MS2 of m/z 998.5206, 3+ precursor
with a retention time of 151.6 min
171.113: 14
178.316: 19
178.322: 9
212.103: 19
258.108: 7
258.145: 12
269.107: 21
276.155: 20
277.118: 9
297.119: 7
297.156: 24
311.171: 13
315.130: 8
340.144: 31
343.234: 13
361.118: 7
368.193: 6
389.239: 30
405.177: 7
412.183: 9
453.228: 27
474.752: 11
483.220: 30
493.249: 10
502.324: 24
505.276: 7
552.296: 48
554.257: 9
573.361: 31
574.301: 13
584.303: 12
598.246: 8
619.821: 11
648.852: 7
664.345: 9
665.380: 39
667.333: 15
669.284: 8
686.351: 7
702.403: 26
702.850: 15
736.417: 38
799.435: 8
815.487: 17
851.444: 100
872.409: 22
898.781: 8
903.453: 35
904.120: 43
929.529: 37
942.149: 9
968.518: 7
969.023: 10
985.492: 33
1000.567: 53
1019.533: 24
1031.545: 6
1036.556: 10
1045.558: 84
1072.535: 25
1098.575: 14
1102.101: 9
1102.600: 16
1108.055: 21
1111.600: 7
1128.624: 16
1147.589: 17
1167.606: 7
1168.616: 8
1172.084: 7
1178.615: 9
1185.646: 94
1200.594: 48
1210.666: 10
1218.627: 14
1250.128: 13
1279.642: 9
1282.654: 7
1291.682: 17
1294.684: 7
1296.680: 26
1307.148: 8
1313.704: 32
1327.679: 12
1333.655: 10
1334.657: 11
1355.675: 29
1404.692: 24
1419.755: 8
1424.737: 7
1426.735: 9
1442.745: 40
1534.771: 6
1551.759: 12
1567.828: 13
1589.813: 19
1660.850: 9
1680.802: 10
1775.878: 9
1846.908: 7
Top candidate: VALPNVGQAFSDFLDLQFKPTSKEEGR
Posterior probability: 90%
Competing matches: none close
Chemical formula: C135H209N35O42
Calculated monoisotopic mass: 2992.5294 Da
Precursor mass error: +3.5 ppm
Explained intensity: 14%
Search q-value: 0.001
Measured neutral mass: 2992.540 Da
Residues the ladder does not order: V1-A2, F10-L14, L16-Q17, P20-R27
Assignments: 903.453: y8; 1031.545: y9; 1178.615: y10; 1419.755: y12; 1534.771: y13; 1072.535: y18++; 1108.055: y19++; 1172.084: y20++; 1200.594: y21++; 1250.128: y22++; 1307.148: y23++; 1355.675: y24++; 904.120: y24+++; 171.113: b2
Probable second peptide in the scan: MHAIVLADPAQADAFEQGQANLEALLEK (3+, m/z 998.51): 269.107: b2; 276.155: y2; 340.144: b3; 389.239: y3; 453.228: b4; 502.324: y4; 552.296: b5; 573.361: y5; 665.380: b6; 702.403: y6; 736.417: b7; 815.487: y7; 851.444: b8; 929.529: y8; 1000.567: y9; 1019.533: b10; 1128.624: y10; 1147.589: b11; 1185.646: y11; 1218.627: b12; 1313.704: y12; 1333.655: b13; 1404.692: b14; 1442.745: y13; 1551.759: b15; 1589.813: y14; 1660.850: y15; 1680.802: b16; 1775.878: y16; 1846.908: y17

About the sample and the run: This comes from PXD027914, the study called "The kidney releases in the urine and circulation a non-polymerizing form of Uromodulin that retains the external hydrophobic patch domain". Recorded for this sample: organism: Homo sapiens; method: Orbitrap Fusion Lumos, trypsin digest, EThcD. The protease used was trypsin. Which fragmentation method? HCD.